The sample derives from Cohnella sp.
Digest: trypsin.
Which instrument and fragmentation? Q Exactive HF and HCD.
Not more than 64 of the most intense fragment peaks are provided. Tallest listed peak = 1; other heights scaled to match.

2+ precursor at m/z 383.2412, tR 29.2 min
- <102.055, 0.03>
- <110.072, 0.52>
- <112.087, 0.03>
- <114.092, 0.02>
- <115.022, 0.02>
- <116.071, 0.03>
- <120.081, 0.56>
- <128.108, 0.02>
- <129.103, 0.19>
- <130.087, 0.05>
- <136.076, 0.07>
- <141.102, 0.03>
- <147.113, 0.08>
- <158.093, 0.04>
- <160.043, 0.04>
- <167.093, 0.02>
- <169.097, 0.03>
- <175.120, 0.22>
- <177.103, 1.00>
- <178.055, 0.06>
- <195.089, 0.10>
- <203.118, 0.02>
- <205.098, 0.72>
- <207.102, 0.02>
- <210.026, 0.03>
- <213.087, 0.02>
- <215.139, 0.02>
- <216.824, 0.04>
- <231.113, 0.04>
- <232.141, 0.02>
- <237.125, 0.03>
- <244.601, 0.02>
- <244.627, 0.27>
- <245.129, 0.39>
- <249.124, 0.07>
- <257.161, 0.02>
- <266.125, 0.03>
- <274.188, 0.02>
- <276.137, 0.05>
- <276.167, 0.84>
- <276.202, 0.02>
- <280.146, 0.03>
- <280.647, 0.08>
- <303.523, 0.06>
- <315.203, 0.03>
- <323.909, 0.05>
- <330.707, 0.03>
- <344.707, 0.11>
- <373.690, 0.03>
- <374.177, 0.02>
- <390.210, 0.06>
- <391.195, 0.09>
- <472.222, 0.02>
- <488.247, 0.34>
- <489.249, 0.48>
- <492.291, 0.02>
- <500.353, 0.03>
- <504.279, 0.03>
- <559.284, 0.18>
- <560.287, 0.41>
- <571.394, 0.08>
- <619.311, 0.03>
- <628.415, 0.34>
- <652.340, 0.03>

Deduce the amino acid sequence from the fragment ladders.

A neutral mass of 764.468 Da follows from the precursor at m/z 383.2412 with charge 2+.

y-ion series, C-terminus onward, starting at 19.018 (water plus a proton):
y1 175.120: +156.102 = R
y2 274.188: +99.068 = V
y4 500.353: +226.165 = a mass that would fit L/I + L/I
y5 571.394: +71.041 = A
y6 628.415: +57.021 = G
Delta (MH+ - last y): 137.06 = H

b ladder, read from the N-terminal end, beginning with a proton (1.007):
b2 195.089: +194.082 = a gap that could be G + H
b3 266.125: +71.036 = A
b5 492.291: +226.166 = a mass that would fit L/I + L/I
From the final b ion to the full peptide (MH+, water subtracted): 255.17 = a gap that could be R + V

Combined: HGA(226.166 Da)VR. These steps give only the mass of each gap.

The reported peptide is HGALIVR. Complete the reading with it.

LI accounts for the 226.166 gap (calc. 226.168).
The whole peptide comes to 764.466 Da, against 764.468 measured.

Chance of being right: 98%
Annotated peaks: [(175.120, "y1"), (274.188, "y2"), (500.353, "y4"), (571.394, "y5"), (628.415, "y6"), (195.089, "b2"), (266.125, "b3"), (492.291, "b5"), (158.093, "y1-NH3"), (257.161, "y2-NH3"), (167.093, "a2"), (110.072, "H immonium"), (112.087, "R-NH3 immonium")]